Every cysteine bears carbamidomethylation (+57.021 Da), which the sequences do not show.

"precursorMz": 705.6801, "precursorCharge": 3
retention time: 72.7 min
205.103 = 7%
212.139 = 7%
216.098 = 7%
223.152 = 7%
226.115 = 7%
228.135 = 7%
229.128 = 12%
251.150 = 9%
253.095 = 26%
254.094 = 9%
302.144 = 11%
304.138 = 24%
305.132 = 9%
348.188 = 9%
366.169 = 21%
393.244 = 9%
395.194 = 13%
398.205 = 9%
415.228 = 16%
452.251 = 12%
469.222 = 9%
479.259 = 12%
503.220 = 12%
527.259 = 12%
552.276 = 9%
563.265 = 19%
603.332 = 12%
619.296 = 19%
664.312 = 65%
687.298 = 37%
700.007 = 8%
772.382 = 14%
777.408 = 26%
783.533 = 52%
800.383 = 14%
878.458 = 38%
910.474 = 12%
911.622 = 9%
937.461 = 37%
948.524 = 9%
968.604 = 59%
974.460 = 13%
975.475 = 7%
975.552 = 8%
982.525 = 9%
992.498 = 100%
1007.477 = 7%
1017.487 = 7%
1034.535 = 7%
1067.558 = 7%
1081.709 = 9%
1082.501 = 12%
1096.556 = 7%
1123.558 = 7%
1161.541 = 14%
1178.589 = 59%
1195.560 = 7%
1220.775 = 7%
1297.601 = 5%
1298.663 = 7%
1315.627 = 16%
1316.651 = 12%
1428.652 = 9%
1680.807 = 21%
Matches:
* SSFLHDIHWNTLTMWAR	0.99
Modified residues: none
Molecular formula: C97H139N27O25S
Error: +1.3 ppm
Intensity explained: 53%
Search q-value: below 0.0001
Order not shown by the fragments: S1-L4, M14-R17
Assignments:
205.103 = 7% = n/a
212.139 = 7% = n/a
216.098 = 7% = int. NT
223.152 = 7% = n/a
226.115 = 7% = n/a
228.135 = 7% = n/a
229.128 = 12% = y2-NH3
251.150 = 9% = int. LH
253.095 = 26% = int. HD
254.094 = 9% = n/a
302.144 = 11% = n/a
304.138 = 24% = n/a
305.132 = 9% = n/a
348.188 = 9% = n/a
366.169 = 21% = n/a
393.244 = 9% = n/a
395.194 = 13% = n/a
398.205 = 9% = n/a
415.228 = 16% = n/a
452.251 = 12% = n/a
469.222 = 9% = b8^2
479.259 = 12% = int. LHDI
503.220 = 12% = n/a
527.259 = 12% = n/a
552.276 = 9% = n/a
563.265 = 19% = y4
603.332 = 12% = n/a
619.296 = 19% = b10^2
664.312 = 65% = y5
687.298 = 37% = b6
700.007 = 8% = precursor-NH3^3
772.382 = 14% = y12^2
777.408 = 26% = y6
783.533 = 52% = n/a
800.383 = 14% = b7
878.458 = 38% = y7
910.474 = 12% = n/a
911.622 = 9% = n/a
937.461 = 37% = b8
948.524 = 9% = n/a
968.604 = 59% = n/a
974.460 = 13% = n/a
975.475 = 7% = y8-NH3
975.552 = 8% = n/a
982.525 = 9% = n/a
992.498 = 100% = y8
1007.477 = 7% = n/a
1017.487 = 7% = n/a
1034.535 = 7% = n/a
1067.558 = 7% = n/a
1081.709 = 9% = n/a
1082.501 = 12% = n/a
1096.556 = 7% = n/a
1123.558 = 7% = n/a
1161.541 = 14% = y9-NH3
1178.589 = 59% = y9
1195.560 = 7% = n/a
1220.775 = 7% = n/a
1297.601 = 5% = y10-H2O
1298.663 = 7% = n/a
1315.627 = 16% = y10
1316.651 = 12% = n/a
1428.652 = 9% = n/a
1680.807 = 21% = y13

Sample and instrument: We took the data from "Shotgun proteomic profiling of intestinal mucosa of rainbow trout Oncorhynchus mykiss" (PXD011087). The sample is from Oncorhynchus mykiss. Sample details: material: posterior intestinal mucosa; treatment: Yersinia ruckeri biotype 1 (CSF007-82) bath exposure; time: 3 days post exposure; extract: FASP tryptic digest. The peptides come from proteins digested with trypsin. Run on TripleTOF 5600.